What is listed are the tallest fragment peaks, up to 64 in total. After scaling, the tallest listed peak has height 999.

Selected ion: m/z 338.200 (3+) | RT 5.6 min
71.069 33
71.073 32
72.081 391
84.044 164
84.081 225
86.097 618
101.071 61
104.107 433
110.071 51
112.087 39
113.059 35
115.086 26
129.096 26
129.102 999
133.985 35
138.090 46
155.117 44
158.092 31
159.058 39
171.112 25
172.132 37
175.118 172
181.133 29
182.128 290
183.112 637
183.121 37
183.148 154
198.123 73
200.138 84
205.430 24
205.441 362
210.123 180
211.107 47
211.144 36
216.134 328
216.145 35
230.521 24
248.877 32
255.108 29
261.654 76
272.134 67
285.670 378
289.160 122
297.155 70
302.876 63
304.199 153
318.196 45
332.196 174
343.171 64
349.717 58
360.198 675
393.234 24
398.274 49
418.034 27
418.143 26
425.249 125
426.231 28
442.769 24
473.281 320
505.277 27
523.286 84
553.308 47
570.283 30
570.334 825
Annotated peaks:
175.118 y1
289.160 y2
360.198 y3
473.281 y4
570.334 y5
285.670 y5++
349.717 y6++
393.234 y7++
442.769 y8++
158.092 y1-NH3
272.134 y2-NH3
343.171 y3-NH3
553.308 y5-NH3
210.123 b2-H2O
211.107 b2-NH3
297.155 b3-H2O
425.249 b4-H2O
426.231 b4-NH3
523.286 b5-NH3
261.654 b5-H2O++
318.196 b6-H2O++
101.071 a1
200.138 a2
332.196 p-H2O+++
183.148 PL-CO internal
198.123 SK-H2O internal
211.144 PL internal
216.134 SK internal
72.081 V immonium
84.044 Q-NH3 immonium
84.081 K-NH3 immonium
86.097 L/I immonium
112.087 R-NH3 immonium
ID: QVSKPLANR 0.99
Modified residues: none
Chemical formula: C43H77N15O13
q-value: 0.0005
Source protein: Optic atrophy 3 protein homolog (Opa3, Q505D7)
Order not fixed by the main ion series: none

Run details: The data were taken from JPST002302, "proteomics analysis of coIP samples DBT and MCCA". The sample under study is from Mus musculus. The sample: genotype: wild type; treatment: anti-DBT antibody pull-down. The digesting enzyme was trypsin. Data were collected with HCD fragmentation on Q Exactive.